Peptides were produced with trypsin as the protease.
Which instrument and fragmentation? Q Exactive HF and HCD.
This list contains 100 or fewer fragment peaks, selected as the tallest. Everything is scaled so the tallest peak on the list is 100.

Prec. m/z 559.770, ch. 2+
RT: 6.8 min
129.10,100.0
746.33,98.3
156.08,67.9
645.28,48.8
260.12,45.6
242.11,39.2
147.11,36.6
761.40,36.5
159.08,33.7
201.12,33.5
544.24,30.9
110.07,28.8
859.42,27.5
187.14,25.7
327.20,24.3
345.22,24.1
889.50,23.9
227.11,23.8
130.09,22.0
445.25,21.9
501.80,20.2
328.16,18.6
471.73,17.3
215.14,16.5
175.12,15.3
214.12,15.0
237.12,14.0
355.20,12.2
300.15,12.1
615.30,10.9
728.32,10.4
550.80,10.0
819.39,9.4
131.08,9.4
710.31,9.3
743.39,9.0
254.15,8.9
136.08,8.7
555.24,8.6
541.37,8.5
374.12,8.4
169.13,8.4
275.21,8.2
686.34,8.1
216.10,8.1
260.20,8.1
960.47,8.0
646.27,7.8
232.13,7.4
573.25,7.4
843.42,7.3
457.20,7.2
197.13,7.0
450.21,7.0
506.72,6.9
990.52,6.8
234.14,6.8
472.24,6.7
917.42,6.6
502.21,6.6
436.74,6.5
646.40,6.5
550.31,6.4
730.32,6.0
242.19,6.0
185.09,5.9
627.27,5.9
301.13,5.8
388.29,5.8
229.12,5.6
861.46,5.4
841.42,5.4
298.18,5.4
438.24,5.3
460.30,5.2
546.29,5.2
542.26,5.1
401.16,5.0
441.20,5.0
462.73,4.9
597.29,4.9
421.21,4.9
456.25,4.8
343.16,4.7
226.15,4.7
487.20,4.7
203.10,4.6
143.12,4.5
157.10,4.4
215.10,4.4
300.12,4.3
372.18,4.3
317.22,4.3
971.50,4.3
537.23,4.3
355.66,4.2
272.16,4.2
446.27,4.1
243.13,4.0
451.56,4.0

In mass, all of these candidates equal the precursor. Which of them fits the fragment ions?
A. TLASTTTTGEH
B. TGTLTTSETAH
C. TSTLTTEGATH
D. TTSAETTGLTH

B (TGTLTTSETAH). Matched b and y ions: 5 for A, 10 for B, 2 for C and 2 for D.

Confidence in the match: 0.99
Assignments: 156.08 is y1, 227.11 is y2, 328.16 is y3, 544.24 is y5, 645.28 is y6, 746.33 is y7, 859.42 is y8, 960.47 is y9, 159.08 is b2, 260.12 is b3, 627.27 is y6-18, 728.32 is y7-18, 421.21 is y8-18^2, 471.73 is y9-18^2, 242.11 is b3-18, 355.20 is b4-18, 131.08 is a2, 232.13 is a3, 185.09 is internal-TT-18, 187.14 is internal-TL-28, 197.13 is internal-TL-18, 203.10 is internal-TT, 215.14 is internal-TL, 254.15 is internal-GTL-18, 272.16 is internal-GTL, 110.07 is Imm-H